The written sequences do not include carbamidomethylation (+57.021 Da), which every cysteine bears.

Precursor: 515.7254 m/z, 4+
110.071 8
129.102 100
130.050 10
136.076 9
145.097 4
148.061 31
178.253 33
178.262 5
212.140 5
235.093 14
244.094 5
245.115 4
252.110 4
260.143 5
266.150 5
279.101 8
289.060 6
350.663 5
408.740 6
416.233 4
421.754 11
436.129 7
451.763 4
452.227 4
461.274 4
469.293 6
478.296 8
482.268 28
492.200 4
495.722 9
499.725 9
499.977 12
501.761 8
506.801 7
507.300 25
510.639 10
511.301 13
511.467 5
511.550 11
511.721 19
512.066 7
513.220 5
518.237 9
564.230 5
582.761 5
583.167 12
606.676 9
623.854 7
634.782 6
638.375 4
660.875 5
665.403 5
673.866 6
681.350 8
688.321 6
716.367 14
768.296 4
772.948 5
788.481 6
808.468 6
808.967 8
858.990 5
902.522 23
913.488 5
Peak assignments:
148.061,y1
279.101,y2
768.296,y6
513.220,y8^2
634.782,y10^2
564.230,b4
518.237,b8^2
582.761,b9^2
130.050,y1-18
212.140,b2-64
499.725,precursor-64^4
511.467,precursor-17^4
499.977,precursor-64^4 iso1
Proposed peptides:
#1 KM(+15.99)QCEVKDEKDDMKME (confidence 90%)
Modifications: oxidation on M2 | Mass error: -0.3 ppm | Cleavages seen: 7 of 15 | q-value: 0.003 | From protein: Protein LLP homolog (LLPH, Q9BRT6) | Protein's organism: Homo sapiens | Stretches of unproven order: K1-C4, E5-V6, K7-D8, D11-K14

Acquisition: Taxon: Homo sapiens. Sample details: material: cell lysate affinity pull-down; extract: anti-HA pull-down. Digested with Glu-C. For these measurements the instrument was Orbitrap Fusion Lumos and fragmentation was done by HCD.